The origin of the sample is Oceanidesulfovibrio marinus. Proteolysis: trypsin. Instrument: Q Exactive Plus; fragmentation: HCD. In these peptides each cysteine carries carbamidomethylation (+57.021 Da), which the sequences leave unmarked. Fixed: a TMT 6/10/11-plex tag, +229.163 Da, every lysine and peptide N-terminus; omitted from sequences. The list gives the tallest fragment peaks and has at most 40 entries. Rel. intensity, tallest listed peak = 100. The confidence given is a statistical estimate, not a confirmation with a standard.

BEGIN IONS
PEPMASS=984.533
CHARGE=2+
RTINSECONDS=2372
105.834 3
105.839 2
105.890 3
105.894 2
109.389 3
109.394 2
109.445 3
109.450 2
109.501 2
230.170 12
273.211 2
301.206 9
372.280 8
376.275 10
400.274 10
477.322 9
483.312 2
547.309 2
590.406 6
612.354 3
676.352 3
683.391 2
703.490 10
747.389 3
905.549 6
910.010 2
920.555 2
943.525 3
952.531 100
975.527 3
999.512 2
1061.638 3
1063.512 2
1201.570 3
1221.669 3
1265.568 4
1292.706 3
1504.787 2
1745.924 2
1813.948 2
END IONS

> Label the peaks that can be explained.
376.275 → y1+
477.322 → y2+
590.406 → y3+
703.490 → y4+
905.549 → y6+
1061.638 → y8+
1221.669 → y9+
1292.706 → y10+
301.206 → b1+
400.274 → b2+
547.309 → b3+
676.352 → b4+
747.389 → b5+
1063.512 → b8+
1265.568 → b10+
1504.787 → y12-CH4SO+
483.312 → b3-CH4SO+
612.354 → b4-CH4SO+
683.391 → b5-CH4SO+
999.512 → b8-CH4SO+
1201.570 → b10-CH4SO+
273.211 → a1+
372.280 → a2+
952.531 → prec-CH4SO++
975.527 → prec-H2O++
230.170 → tag ion

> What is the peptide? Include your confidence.
AVM[+15.9949]EACGVSDILTK
Posterior probability: 99%